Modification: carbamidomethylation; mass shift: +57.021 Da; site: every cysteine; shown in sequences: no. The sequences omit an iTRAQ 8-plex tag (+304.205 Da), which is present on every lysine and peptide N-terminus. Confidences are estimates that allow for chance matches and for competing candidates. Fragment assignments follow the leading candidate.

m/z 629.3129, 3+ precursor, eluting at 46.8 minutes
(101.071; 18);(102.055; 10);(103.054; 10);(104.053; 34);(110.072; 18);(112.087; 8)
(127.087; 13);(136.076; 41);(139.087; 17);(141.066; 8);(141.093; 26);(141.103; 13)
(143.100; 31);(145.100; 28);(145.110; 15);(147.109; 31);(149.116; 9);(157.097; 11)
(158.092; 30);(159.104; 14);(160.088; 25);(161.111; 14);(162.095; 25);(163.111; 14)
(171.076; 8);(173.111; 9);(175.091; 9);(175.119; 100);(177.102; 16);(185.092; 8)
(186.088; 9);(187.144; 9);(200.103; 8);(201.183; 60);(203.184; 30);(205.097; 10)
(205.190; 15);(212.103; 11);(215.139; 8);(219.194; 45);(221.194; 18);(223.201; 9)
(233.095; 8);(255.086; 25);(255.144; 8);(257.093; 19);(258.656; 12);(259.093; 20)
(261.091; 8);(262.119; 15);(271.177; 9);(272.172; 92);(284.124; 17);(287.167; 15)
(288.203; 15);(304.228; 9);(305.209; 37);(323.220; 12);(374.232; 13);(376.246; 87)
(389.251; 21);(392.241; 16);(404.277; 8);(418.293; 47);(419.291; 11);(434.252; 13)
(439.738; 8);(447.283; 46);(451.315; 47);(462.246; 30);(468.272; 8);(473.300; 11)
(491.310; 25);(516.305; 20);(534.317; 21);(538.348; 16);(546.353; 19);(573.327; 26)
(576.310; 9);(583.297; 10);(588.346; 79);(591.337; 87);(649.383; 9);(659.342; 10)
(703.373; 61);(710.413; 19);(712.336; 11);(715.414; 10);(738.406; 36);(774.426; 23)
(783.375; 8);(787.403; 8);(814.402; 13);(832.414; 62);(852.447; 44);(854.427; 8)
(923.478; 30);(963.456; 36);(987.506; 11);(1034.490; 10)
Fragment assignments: 101.071 = Q immonium | 102.055 = E immonium | 104.053 = M immonium | 112.087 = R-17 immonium | 158.092 = y(1)-17 | 175.119 = y(1) | 271.177 = y(2)-17 | 288.203 = y(2) | 376.246 = b(1) | 389.251 = y(3) | 419.291 = a(2) | 447.283 = b(2) | 516.305 = b(3)-18 | 534.317 = b(3) | 573.327 = b(4)-18 | 588.346 = y(5) | 591.337 = b(4) | 703.373 = y(6) | 710.413 = a(5) | 738.406 = b(5) | 814.402 = y(7)-18 | 832.414 = y(7) | 852.447 = b(6) | 923.478 = b(7) | 963.456 = y(8) | 1034.490 = y(9)
Ranking: {"AASGFNAMEDAQTLR": "secure, 99%"}
Elemental formula: C72[13C]7H128N23[15N]O27S; Calculated mass: 1884.9307 Da; Error: -7.3 ppm; Intensity explained: 41%; Bond coverage: 13 of 14; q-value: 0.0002; Source protein: Annexin A4 (ANXA4, P09525); Location: 10-24; Species: Homo sapiens; Measured neutral mass: 1884.917 Da; Residues whose order the peaks leave open: A11-Q12

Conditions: Sample species: Homo sapiens. Experimental condition: material: uterosacral ligament connective tissue. Digestion protease: trypsin. Acquisition instrument: Q Exactive.